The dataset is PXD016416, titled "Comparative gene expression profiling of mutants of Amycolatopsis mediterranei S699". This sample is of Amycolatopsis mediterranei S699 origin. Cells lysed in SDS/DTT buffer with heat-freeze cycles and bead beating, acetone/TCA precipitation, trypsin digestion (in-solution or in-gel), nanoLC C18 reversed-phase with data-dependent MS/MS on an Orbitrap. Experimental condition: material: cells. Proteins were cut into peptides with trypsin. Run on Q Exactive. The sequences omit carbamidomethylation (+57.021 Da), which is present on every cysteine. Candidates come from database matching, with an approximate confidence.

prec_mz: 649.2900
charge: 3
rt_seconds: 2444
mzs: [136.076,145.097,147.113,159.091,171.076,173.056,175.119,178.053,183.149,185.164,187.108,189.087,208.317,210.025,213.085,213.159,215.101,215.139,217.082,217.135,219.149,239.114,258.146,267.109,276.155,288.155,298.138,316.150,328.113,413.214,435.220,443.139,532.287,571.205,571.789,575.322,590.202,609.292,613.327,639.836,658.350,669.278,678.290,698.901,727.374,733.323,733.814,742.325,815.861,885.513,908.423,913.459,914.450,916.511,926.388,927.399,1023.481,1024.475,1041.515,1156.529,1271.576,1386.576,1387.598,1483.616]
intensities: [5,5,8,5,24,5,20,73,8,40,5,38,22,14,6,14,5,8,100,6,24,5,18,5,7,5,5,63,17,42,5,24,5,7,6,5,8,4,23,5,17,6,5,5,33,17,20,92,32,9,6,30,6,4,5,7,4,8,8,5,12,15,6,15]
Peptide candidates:
1. TDVFPDDDQWNSIHEK (99%)
Modified residues: none | Elemental formula: C85H120N22O31 | Precursor mass error: -0.4 ppm | Explained intensity: 63% | Bonds covered: 13 of 15 | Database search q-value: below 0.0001 | Source protein: Glutathionylspermidine synthase (RAM_00960, A0A9R0NQC6) | Species: Amycolatopsis mediterranei | Measured neutral mass: 1944.848 Da | Order taken from the database: T1-D2, S12-I13
Fragment ions: b2 at 217.08, y12²⁺ at 742.33, b3 at 316.15, y3 at 413.21, a2 at 189.09, y6 at 727.37, y13²⁺ at 815.86, y7 at 913.46, int(PDDD) at 443.14, y5 at 613.33, y12-NH3²⁺ at 733.81, y2-H2O at 258.15, int(PDD) at 328.11, y12-H2O²⁺ at 733.32, y11 at 1386.58, y12 at 1483.62, y10 at 1271.58, y8 at 1041.52, y1 at 147.11, y8-NH3 at 1024.48, y2 at 276.16, int(PD) at 213.09, int(HE-CO) at 239.11, int(DV-CO) at 187.11, int(HE) at 267.11, imm(W) at 159.09, b3-H2O at 298.14, y9 at 1156.53, a3 at 288.16, int(DV) at 215.10, y8-H2O at 1023.48